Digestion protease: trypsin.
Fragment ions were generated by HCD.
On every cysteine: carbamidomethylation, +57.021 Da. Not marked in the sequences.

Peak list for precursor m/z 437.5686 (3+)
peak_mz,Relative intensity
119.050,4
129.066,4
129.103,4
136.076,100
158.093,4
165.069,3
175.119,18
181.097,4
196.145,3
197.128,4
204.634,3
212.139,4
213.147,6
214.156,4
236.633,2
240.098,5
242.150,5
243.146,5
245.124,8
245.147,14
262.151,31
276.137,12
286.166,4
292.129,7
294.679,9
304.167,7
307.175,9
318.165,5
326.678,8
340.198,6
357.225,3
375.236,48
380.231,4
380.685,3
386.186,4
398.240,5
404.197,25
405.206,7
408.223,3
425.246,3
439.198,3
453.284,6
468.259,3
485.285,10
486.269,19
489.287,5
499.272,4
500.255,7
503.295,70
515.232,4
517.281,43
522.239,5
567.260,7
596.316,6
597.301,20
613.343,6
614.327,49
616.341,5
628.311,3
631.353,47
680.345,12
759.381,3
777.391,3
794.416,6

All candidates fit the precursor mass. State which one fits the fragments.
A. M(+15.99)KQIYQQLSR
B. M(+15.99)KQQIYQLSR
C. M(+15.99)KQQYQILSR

Answer: A, M(+15.99)KQIYQQLSR.

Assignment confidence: near certain, 99%
Peak annotations:
y1	175.119
y2	262.151
y3	375.236
y4	503.295
y5	631.353
y6	794.416
b2	276.137
b3	404.197
b4	517.281
b5	680.345
y1-17	158.093
y2-17	245.124
y3-18	357.225
y4-18	485.285
y4-17	486.269
y4-18^2+	243.146
y5-18	613.343
y5-17	614.327
y5-18^2+	307.175
y6-17	777.391
b2-64	212.139
b3-64	340.198
b3-18	386.186
b4-64	453.284
b4-18	499.272
b4-17	500.255
a4	489.287
int. QI-28	214.156
int. QI	242.150
int. YQ	292.129
imm. Y	136.076